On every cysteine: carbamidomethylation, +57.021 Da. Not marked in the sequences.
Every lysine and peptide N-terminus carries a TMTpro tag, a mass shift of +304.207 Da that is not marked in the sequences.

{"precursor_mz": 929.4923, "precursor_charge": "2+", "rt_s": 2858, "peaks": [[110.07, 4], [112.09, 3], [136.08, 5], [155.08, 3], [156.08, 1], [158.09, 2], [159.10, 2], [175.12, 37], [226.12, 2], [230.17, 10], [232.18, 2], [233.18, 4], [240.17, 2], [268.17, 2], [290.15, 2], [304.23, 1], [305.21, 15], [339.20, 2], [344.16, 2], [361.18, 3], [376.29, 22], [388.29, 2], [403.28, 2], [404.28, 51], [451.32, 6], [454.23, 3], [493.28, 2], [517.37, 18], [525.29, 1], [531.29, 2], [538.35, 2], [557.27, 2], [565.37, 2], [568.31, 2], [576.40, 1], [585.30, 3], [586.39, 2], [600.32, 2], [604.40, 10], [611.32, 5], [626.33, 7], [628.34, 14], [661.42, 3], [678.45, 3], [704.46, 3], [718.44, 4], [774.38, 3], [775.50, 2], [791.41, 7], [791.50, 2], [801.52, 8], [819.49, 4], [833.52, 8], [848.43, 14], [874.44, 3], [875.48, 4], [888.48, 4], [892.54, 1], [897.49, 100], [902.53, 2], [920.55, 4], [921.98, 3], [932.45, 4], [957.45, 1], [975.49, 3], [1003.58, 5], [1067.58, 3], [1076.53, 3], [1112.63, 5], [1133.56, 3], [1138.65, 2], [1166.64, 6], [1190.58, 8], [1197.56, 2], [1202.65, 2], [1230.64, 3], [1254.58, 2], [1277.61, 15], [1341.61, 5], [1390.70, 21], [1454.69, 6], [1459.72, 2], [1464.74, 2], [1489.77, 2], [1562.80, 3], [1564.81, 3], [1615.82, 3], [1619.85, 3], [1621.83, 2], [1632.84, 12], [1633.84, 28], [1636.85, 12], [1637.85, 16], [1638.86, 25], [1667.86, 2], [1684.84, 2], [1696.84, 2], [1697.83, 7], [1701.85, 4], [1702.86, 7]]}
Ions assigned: 175.12: y1 +R; 290.15: y2 +D; 361.18: y3 +A; 531.29: y5 +GI; 628.34: y6 +P; 791.41: y7 +Y; 1197.56: y11; 1254.58: y12 +G; 1341.61: y13 +S; 1454.69: y14 +L; 404.28: b1 +V; 517.37: b2 +L; 604.40: b3 +S; 661.42: b4 +G; 718.44: b5 +G; 819.49: b6 +T; 1067.58: b8 +TM[Oxidation]; 1230.64: b9 +Y; 158.09: y1-NH3; 344.16: y3-NH3; 611.32: y6-NH3; 774.38: y7-NH3; 874.44: y8-CH4SO; 975.49: y9-CH4SO; 1076.53: y10-CH4SO; 1133.56: y11-CH4SO; 1190.58: y12-CH4SO; 1277.61: y13-CH4SO; 1390.70: y14-CH4SO; 586.39: b3-H2O; 902.53: b7-H2O; 1003.58: b8-CH4SO; 1166.64: b9-CH4SO; 376.29: a1; 576.40: a3; 791.50: a6; 1202.65: a9; 897.49: parent-CH4SO 2+; 268.17: internal PGI; 339.20: internal PGIA; 454.23: internal PGIAD; 112.09: imm. R-NH3; 136.08: imm. Y; 305.21: intact tag
Candidate sequences:
1) VLSGGTTM[Oxidation]YPGIADR - 99%
Molecular formula: C74[13C]7H133N19[15N]2O26S
Precursor error: +4.0 ppm
Explained intensity: 61%
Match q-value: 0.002
Cleavage: one end was not made by the enzyme
Stretches of unproven order: T7-M8, G11-I12

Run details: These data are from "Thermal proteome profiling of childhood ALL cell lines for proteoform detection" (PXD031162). Organism: Homo sapiens. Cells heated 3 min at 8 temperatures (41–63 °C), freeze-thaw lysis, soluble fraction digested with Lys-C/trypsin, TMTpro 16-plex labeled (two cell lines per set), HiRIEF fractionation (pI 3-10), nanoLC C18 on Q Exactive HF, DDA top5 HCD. Experimental condition: material: cells; health: childhood B cell precursor acute lymphoblastic leukemia; extract: soluble protein after heat treatment; fraction: 55. The protein sample was treated with trypsin for digestion. Recorded with HCD fragmentation (instrument: Q Exactive HF).